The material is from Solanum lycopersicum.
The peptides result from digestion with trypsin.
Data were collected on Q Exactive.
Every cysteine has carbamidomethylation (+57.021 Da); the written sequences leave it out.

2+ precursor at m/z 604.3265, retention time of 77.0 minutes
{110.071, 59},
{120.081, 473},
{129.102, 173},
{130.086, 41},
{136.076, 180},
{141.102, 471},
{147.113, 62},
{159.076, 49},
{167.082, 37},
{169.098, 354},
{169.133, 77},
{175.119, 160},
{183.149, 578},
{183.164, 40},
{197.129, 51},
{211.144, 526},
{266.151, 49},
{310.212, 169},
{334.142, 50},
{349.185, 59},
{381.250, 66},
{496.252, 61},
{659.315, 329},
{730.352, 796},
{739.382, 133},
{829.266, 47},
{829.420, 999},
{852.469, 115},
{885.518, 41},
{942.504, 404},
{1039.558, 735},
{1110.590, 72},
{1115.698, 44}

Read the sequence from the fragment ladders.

Precursor m/z = 604.3265, charge = 2+, neutral mass = 1206.638 Da.

y fragments, read from the C-terminus, starting with one water and one proton (19.018):
y1 175.119: +156.101 = R
y3 349.185: +174.066 = a mass that would fit S + S
y4 496.252: +147.067 = F
y5 659.315: +163.063 = Y
y6 730.352: +71.037 = A
y7 829.420: +99.068 = V
y8 942.504: +113.084 = L/I
y9 1039.558: +97.054 = P
y10 1110.590: +71.032 = A
From: last y ion; to: whole peptide (MH+); difference: 97.06 = P

The b series goes from the N-terminus, and its starting value is a proton (1.007):
b2 169.098: +168.091 = a gap that fits A + P (order open)
b3 266.151: +97.053 = P

Result: PAPLVAYF{174.066}R, incomplete where a mass is shown. Read L as L or I.

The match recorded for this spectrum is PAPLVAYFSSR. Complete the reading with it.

SS accounts for the 174.066 gap (calc. 174.064).
Its calculated mass is 1206.640 Da, and the precursor gives 1206.638.

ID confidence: high
Matched peaks: imm(F) at 120.081 | imm(Y) at 136.076 | a2 at 141.102 | b2 at 169.098 | y1 at 175.119 | internal PL-CO at 183.149 | internal PL at 211.144 | b3 at 266.151 | internal PLV at 310.212 | y3 at 349.185 | internal APLV at 381.250 | y4 at 496.252 | y5 at 659.315 | y6 at 730.352 | y7 at 829.420 | y8 at 942.504 | y9 at 1039.558 | y10 at 1110.590